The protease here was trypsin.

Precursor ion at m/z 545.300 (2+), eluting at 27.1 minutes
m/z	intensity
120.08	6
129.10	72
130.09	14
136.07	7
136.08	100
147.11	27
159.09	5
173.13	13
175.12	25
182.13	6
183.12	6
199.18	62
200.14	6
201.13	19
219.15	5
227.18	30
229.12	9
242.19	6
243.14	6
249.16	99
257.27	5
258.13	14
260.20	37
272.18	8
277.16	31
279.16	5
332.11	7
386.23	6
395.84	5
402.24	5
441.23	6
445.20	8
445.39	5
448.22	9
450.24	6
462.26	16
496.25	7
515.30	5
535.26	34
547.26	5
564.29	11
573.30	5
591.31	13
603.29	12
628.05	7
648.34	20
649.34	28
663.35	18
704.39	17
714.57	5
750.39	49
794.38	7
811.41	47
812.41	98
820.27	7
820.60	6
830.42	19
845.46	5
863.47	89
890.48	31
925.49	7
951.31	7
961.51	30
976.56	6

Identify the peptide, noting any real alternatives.
KAWIESDLK - 99%

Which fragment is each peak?
y1-18: 129.10
y1-17: 130.09
y1: 147.11
Imm-W: 159.09
b2-18: 182.13
b2-17: 183.12
b2: 200.14
y2-18: 242.19
y2: 260.20
int. ESD: 332.11
b3: 386.23
int. IESD: 445.20
y4: 462.26
y5-18: 573.30
y5: 591.31
y6: 704.39
b7-18: 812.41
b7: 830.42
y7: 890.48
b8-18: 925.49
y8: 961.51

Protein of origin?
Large ribosomal subunit protein eL14 (Q5U0W4), residues 76 to 84.

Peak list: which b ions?
b2, b3 and b7.